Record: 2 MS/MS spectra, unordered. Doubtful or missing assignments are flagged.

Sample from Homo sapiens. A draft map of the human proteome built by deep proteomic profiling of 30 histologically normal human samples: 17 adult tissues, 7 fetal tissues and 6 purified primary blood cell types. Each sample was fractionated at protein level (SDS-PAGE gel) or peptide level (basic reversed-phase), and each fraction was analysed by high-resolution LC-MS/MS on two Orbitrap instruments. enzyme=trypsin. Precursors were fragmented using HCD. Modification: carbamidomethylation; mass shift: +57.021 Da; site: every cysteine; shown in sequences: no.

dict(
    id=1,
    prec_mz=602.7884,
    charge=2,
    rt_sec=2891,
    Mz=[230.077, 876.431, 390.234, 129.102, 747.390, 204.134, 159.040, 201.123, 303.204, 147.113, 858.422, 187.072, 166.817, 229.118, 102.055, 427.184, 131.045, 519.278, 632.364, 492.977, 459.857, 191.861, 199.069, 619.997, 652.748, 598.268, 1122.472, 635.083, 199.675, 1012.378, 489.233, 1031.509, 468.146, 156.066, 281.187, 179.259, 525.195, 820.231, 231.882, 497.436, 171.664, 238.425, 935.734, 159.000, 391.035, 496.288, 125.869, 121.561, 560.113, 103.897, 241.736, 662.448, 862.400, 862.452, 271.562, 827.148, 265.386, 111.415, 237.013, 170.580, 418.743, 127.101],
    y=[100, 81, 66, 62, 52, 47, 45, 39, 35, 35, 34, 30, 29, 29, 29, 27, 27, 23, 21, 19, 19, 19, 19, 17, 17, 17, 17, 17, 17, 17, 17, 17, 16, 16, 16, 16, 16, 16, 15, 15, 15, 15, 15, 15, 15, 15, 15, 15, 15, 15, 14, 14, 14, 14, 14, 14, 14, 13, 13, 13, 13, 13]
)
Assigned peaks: 147.113: y1 | 204.134: y2 | 303.204: y3 | 390.234: y4 | 519.278: y5 | 632.364: y6 | 747.390: y7 | 876.431: y8 | 159.040: b1 | 230.077: b2 | 129.102: y1-H2O | 858.422: y8-H2O | 131.045: a1 | 102.055: imm(E)
Peptide: (carb)-DAVEDLESVGK, near certain, 99%

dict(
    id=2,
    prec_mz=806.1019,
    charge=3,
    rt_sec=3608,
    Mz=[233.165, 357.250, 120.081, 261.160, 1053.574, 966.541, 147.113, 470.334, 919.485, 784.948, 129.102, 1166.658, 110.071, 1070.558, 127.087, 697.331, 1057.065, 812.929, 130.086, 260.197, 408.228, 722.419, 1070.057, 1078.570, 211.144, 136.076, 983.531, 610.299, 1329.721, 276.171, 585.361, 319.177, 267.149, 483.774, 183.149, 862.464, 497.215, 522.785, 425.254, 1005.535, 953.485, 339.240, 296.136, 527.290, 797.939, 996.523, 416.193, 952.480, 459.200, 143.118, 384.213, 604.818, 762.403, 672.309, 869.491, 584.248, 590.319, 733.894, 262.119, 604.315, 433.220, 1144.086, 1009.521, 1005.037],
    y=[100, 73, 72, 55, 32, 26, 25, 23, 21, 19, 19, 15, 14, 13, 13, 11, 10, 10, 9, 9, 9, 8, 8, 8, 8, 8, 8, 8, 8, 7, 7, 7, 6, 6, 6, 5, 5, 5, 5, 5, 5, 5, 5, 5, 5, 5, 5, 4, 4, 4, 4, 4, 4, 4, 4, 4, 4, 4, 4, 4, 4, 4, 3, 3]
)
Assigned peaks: 147.113: y1 | 260.197: y2 | 357.250: y3 | 470.334: y4 | 585.361: y5 | 722.419: y6 | 869.491: y7 | 966.541: y8 | 483.774: y8^2+ | 1053.574: y9 | 527.290: y9^2+ | 1166.658: y10 | 1329.721: y11 | 733.894: y12^2+ | 762.403: y13^2+ | 812.929: y14^2+ | 862.464: y15^2+ | 919.485: y16^2+ | 1005.037: y17^2+ | 1078.570: y18^2+ | 261.160: b2 | 408.228: b3 | 129.102: y1-H2O | 130.086: y1-NH3 | 339.240: y3-H2O | 996.523: y17-NH3^2+ | 233.165: a2 | 183.149: int IP-CO | 211.144: int IP | 296.136: int TGH | 319.177: int FK(carb) | 433.220: int FK(carb)N | 459.200: int TGHY | 497.215: int PFHD | 610.299: int PFHDI | 110.071: imm(H) | 120.081: imm(F) | 136.076: imm(Y) | 1005.535: y17^2+ 13C
Peptide: LFFK(carb)NVTGHYISPFHDIPLK, likely, 70%; or (carb)-LFFKNVTGHYISPFHDIPLK, long shot, 25%
Localization is not certain.